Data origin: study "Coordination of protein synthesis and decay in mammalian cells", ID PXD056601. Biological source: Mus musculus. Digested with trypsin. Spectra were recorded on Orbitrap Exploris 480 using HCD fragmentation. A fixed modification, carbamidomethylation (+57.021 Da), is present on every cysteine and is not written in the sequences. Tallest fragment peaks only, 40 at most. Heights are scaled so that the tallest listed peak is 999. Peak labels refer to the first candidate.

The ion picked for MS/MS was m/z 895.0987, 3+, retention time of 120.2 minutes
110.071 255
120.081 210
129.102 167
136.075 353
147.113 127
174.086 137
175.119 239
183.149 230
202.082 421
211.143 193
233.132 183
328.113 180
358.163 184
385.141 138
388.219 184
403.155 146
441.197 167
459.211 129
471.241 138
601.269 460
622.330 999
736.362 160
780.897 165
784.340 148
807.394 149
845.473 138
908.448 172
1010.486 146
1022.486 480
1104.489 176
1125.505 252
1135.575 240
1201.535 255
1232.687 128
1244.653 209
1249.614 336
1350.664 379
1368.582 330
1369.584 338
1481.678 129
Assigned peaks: {"y1": 147.113, "y21^2": 1249.614, "b7": 784.340, "b8^2": 441.197, "y1-H2O": 129.102, "b19-H2O^2": 1104.489, "Imm-H": 110.071, "Imm-F": 120.081, "Imm-Y": 136.075}
Proposed peptide: QGTHCTVPWYIM[Oxidation]TSEFTLGPTIK (confidence 60%) / SAATQM[Oxidation]APPSGPPATAPGGRGHSHRDR (confidence 5%)
Neutral mass: 2682.274 Da
Probable second peptide in the scan: DDPLTNLNTAFDVAER (2+), giving y1 175.119, b3 328.113, y6 736.362, y7 807.394, y8 908.448, y9 1022.486, y10 1135.575, y12 1350.664